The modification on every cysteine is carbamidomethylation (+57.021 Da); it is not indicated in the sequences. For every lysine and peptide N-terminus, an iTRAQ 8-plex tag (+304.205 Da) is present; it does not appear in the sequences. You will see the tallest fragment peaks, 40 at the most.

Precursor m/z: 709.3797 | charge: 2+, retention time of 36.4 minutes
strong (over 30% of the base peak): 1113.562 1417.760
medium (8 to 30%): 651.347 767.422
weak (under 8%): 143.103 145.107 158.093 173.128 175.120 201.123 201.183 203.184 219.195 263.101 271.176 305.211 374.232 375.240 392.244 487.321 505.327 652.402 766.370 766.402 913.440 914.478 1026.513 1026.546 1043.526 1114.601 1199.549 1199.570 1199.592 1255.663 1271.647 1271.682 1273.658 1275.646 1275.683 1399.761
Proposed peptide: SIFDFESIR
Estimated confidence: 99%
Modifications: only the fixed ones | Formula: C58[13C]7H100N15[15N]O19 | Monoisotopic mass: 1416.7556 Da | Mass error: -7.6 ppm | Matched intensity: 68% | From protein: phosphoglucomutase (alpha-D-glucose-1,6-bisphosphate-dependent) (Ahy_A05g022320, A0A444Z2W0) | Protein positions: 207-215 | Protein's organism: Arachis hypogaea | Neutral mass: 1416.745 Da | Stretches of unproven order: S7-I8
Peak assignments: 158.093: y1-NH3, 175.120: y1, 271.176: y2-NH3, 305.211: cleaved tag, 375.240: y3, 392.244: b1, 487.321: b2-H2O, 505.327: b2, 651.347: y5, 652.402: b3, 766.370: y6, 767.422: b4, 913.440: y7, 914.478: b5, 1026.513: y8, 1043.526: b6, 1417.760: precursor

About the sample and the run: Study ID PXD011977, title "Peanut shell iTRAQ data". The sample was taken from Arachis hypogaea. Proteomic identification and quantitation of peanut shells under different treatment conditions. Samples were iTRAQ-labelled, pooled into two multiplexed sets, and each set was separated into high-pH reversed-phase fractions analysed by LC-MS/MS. Conditions of this sample: run type: fraction series; material: shell; extract: high-pH reversed-phase peptide fraction; itraq channels: mixed treatment conditions. Protease used: trypsin. Mass spectrometer used: TripleTOF 5600.